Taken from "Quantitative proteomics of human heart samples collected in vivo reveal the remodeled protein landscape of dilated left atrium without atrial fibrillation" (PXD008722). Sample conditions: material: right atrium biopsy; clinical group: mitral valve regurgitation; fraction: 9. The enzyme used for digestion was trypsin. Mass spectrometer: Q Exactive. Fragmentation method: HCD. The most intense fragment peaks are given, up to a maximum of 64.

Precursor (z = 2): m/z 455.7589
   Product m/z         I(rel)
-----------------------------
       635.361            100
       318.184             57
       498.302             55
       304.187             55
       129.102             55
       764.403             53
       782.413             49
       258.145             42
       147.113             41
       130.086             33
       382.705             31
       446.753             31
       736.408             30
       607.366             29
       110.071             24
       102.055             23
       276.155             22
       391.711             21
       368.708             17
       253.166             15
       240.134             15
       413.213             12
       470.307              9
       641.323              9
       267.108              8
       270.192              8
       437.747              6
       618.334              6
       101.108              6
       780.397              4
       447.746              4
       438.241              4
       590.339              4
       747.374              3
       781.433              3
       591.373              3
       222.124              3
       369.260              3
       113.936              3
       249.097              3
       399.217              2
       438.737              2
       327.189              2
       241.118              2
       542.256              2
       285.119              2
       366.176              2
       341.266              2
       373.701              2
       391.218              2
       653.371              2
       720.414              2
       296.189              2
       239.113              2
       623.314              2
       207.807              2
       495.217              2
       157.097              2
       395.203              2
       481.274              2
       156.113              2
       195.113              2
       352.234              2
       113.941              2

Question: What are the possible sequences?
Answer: LRVEHEK
Confidence: confident, 99%
Alternatives: none found

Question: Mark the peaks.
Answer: Imm-K = 101.108, Imm-E = 102.055, Imm-H = 110.071, y1-18 = 129.102, y1-17 = 130.086, y1 = 147.113, internal EH-28 = 239.113, internal EH-18 = 249.097, b2-17 = 253.166, y2-18 = 258.145, internal EH = 267.108, b2 = 270.192, y2 = 276.155, b5^2 = 318.184, a3 = 341.266, b3-17 = 352.234, internal VEH = 366.176, b3 = 369.260, b6-18^2 = 373.701, b6^2 = 382.705, y3-18 = 395.203, y6^2 = 399.217, y3 = 413.213, p-18^2 = 446.753, a4 = 470.307, b4-17 = 481.274, internal VEHE = 495.217, b4 = 498.302, y4 = 542.256, a5 = 607.366, b5-17 = 618.334, y5-18 = 623.314, b5 = 635.361, y5 = 641.323, a6 = 736.408, b6-17 = 747.374, b6 = 764.403, y6-17 = 780.397

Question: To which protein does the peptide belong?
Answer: Kinesin-1 heavy chain (KIF5B, P33176), residues 747 to 753.

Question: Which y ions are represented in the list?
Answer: y1, y2, y3, y4, y5 and y6.